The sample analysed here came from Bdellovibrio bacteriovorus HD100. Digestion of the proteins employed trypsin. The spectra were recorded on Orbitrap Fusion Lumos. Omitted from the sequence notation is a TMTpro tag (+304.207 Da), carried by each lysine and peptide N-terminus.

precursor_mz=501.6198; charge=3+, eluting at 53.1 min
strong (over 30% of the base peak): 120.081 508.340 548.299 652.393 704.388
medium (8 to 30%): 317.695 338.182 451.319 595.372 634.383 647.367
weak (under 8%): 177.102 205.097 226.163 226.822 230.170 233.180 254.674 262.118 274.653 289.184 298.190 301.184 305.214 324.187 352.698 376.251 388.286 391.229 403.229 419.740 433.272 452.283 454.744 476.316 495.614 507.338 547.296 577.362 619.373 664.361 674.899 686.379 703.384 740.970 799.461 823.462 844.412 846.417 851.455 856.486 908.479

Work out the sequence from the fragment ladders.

Precursor neutral mass is 1501.838 Da (m/z 501.6198, charge state 3+).

y ions: C-terminus first, starting mass water plus a proton (19.018):
y1 451.319: +432.301 = K(+304.21)
y2 508.340: +57.021 = G
y3 595.372: +87.032 = S
y4 652.393: +57.021 = G
y5 799.461: +147.068 = F
y6 856.486: +57.025 = G
MH+ - last y ion: 646.36 = an open gap

The b series goes from the N-terminus, and its starting value is a proton (1.007):
b1 376.251: +375.244 = A with the terminal +304.21
b2 433.272: +57.021 = G
b3 548.299: +115.027 = D
b4 647.367: +99.068 = V
b5 704.388: +57.021 = G
b6 851.455: +147.067 = F
b7 908.479: +57.024 = G
End of the b ladder to MH+ - H2O: 576.36 = an open gap

Match = AGDVGFGSGK, mass (calc.) = 1501.839 Da.

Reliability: 99%
Annotation: y1 (451.319) | y1²⁺ (226.163) | y2 (508.340) | y2²⁺ (254.674) | y3 (595.372) | y3²⁺ (298.190) | y4 (652.393) | y5 (799.461) | y6 (856.486) | b1 (376.251) | b2 (433.272) | b3 (548.299) | b4 (647.367) | b5 (704.388) | b6 (851.455) | b7 (908.479) | y3-H2O (577.362) | y3-H2O²⁺ (289.184) | y4-H2O (634.383) | y4-H2O²⁺ (317.695) | y5-H2O²⁺ (391.229) | y6-H2O²⁺ (419.740) | b5-H2O (686.379) | a4 (619.373) | a6 (823.462) | p-H2O³⁺ (495.614) | int. GF-CO (177.102) | int. GF (205.097) | int. GFG (262.118) | imm F (120.081) | whole tag (305.214)